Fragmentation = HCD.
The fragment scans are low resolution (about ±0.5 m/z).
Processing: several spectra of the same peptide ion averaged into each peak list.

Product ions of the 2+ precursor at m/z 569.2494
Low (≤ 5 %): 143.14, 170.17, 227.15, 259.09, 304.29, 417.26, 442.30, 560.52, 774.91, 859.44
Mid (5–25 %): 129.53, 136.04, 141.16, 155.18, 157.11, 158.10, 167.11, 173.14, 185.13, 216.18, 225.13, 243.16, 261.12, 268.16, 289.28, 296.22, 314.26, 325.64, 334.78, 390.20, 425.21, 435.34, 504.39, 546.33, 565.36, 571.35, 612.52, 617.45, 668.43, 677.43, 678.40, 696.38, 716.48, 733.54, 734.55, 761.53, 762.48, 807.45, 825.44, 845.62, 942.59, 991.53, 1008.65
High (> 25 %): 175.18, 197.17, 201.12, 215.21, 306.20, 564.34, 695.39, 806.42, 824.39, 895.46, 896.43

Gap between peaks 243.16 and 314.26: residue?
It works out to 71.10, which fits alanine (A) (residue mass 71.04).

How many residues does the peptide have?
The peptide is 9 residues long.

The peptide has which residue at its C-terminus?
Arginine, R.

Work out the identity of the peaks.
y1 = 175.18, y2 = 306.20, y3 = 435.34, y4 = 564.34, y5 = 695.39, y6 = 824.39, y7 = 895.46, y8 = 1008.65, b2 = 243.16, b3 = 314.26, y1-H2O = 157.11, y1-NH3 = 158.10, y2-NH3 = 289.28, y3-H2O = 417.26, y5-H2O = 677.43, y6-H2O = 806.42, y8-NH3 = 991.53, b2-H2O = 225.13, b3-H2O = 296.22, b4-H2O = 425.21, a2 = 215.21, y4 M+1 = 565.36, y5 M+1 = 696.38, y6-H2O M+1 = 807.45, y6 M+1 = 825.44, y7 M+1 = 896.43

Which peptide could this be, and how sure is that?
ELAEMEEMR (near certain)

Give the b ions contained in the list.
b2 and b3.

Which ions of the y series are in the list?
y1, y2, y3, y4, y5, y6, y7 and y8.

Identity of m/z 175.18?
At m/z 175.18 the ion is y1, which denotes the last residue (R), charge 1+.